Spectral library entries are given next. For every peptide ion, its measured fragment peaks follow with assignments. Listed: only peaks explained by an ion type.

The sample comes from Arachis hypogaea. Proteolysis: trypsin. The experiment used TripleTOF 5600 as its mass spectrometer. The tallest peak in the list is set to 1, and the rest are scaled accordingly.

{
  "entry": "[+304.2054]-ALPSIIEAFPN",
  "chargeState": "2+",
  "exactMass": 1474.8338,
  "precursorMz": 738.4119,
  "peakList": [[133.062, 0.05, "y1"], [213.086, 0.13, "y2-NH3"], [230.114, 1.00, "y2"], [245.126, 0.02, "FP internal"], [376.247, 0.27, "b1"], [377.177, 0.07, "y3"], [411.258, 0.02, "LPSI internal"], [461.338, 0.05, "a2"], [489.330, 0.42, "b2"], [540.303, 0.07, "PSIIE internal"], [586.383, 0.02, "b3"], [611.341, 0.03, "PSIIEA internal"], [673.414, 0.12, "b4"], [758.503, 0.06, "a5"], [768.489, 0.03, "b5-H2O"], [786.498, 0.05, "b5"], [899.581, 0.09, "b6"], [1028.622, 0.18, "b7"], [1099.650, 0.43, "b8"], [1246.734, 0.40, "b9"]]
}
Reliability: near certain, 99%

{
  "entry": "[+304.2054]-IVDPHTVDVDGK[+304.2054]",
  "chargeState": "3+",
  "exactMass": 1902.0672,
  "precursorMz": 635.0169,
  "peakList": [[110.071, 1.00, "imm(H)"], [305.210, 0.51, "intact tag"], [418.298, 0.38, "b1"], [451.325, 0.24, "y1"], [508.346, 0.24, "y2"], [517.365, 0.19, "b2"], [623.364, 0.25, "y3"], [632.384, 0.57, "b3"], [729.433, 0.16, "b4"], [837.455, 0.35, "y5"], [1037.583, 0.11, "y7"]]
}
Reliability: near certain, 99%

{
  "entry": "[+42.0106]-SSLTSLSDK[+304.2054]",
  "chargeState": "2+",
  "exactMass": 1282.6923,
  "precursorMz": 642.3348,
  "peakList": [[189.085, 0.04, "a2"], [199.071, 0.17, "b2-H2O"], [217.082, 0.17, "b2"], [302.171, 0.29, "a3"], [312.157, 0.29, "b3-H2O"], [330.165, 0.33, "b3"], [413.204, 0.24, "b4-H2O"], [431.213, 0.30, "b4"], [451.315, 0.57, "y1"], [500.226, 0.19, "b5-H2O"], [566.336, 0.29, "y2"], [613.314, 0.07, "b6-H2O"], [653.372, 1.00, "y3"], [718.371, 0.08, "b7"], [766.450, 0.30, "y4"], [835.492, 0.04, "y5-H2O"], [853.490, 0.31, "y5"], [954.544, 0.18, "y6"]]
}
Reliability: near certain, 99%